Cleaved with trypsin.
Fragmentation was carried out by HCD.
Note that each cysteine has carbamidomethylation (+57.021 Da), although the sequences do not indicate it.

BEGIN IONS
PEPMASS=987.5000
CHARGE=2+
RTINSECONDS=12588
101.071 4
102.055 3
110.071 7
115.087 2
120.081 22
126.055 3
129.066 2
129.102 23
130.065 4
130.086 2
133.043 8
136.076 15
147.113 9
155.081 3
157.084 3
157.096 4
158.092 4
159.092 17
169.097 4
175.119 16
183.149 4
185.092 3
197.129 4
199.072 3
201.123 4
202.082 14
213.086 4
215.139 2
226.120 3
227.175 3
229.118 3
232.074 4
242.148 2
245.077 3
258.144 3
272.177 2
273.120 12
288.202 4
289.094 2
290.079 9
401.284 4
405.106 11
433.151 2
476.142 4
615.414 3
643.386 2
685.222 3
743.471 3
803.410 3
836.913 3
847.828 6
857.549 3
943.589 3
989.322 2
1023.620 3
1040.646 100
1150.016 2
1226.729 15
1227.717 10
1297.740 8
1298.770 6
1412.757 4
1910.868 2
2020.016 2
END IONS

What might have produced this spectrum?
- NSACEDAWPSLQTLILR (probable, 90%)

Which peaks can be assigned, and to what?
1040.65 -> y9; 159.09 -> imm(W); 175.12 -> y1; 1226.73 -> y10; 202.08 -> b2; 273.12 -> b3; 405.11 -> int. CED; 290.08 -> int. CE; 1297.74 -> y11; 133.04 -> imm(C(cam)); 101.07 -> imm(Q); 288.20 -> y2; 197.13 -> int. TL-18; 232.07 -> int. AC; 476.14 -> int. ACED; 401.28 -> y3; 201.12 -> int. SL; 157.10 -> int. PS-28; 158.09 -> y1-17; 615.41 -> y5; 743.47 -> y6; 102.06 -> imm(E); 245.08 -> int. ED; 943.59 -> y8; 1023.62 -> y9-17; 227.18 -> int. LI; 185.09 -> int. PS; 242.15 -> int. LQ; 215.14 -> int. TL; 433.15 -> b4

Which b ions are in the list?
b2, b3 and b4.

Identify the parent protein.
Toll-like receptor 2 (TLR2, O60603), residues 379 to 395.

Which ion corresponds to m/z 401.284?
That peak, m/z 401.284, is y3: the last 3 residues (ILR), charge 1+.

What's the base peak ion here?
Assignment for m/z 1040.646: y9, i.e. the last 9 residues (PSLQTLILR), charge 1+.